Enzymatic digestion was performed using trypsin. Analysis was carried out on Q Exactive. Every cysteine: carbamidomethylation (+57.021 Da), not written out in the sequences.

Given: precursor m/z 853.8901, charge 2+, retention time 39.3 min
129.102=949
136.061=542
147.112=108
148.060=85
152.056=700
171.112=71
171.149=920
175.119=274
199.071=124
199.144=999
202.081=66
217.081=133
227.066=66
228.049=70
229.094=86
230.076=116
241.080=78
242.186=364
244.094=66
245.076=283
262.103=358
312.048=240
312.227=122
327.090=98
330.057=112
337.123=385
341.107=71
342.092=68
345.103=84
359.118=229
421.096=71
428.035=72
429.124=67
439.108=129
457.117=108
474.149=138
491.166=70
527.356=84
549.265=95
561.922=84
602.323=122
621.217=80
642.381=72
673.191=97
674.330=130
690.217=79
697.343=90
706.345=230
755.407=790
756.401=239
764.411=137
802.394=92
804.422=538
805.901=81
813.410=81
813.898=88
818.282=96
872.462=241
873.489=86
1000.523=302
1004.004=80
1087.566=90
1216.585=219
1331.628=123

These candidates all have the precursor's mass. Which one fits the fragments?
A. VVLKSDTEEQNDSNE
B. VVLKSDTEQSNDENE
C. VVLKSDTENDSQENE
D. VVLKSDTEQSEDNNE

Answer: D (VVLKSDTEQSEDNNE). Matching the b and y ions to the spectrum gives 7 for A, 9 for B, 7 for C and 12 for D.

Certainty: 0.99
Annotated peaks: 199.144 [b2], 171.149 [a2], 262.103 [y2], 1000.523 [b9], 245.076 [y2-NH3], 872.462 [b8], 359.118 [y3-NH3], 1216.585 [b11], 474.149 [y4-NH3], 1331.628 [b12], 312.227 [b3], 818.282 [y7-NH3], 1087.566 [b10], 148.060 [y1], 527.356 [b5], 690.217 [y6-NH3], 642.381 [b6], 491.166 [y4], 244.094 [y2-H2O]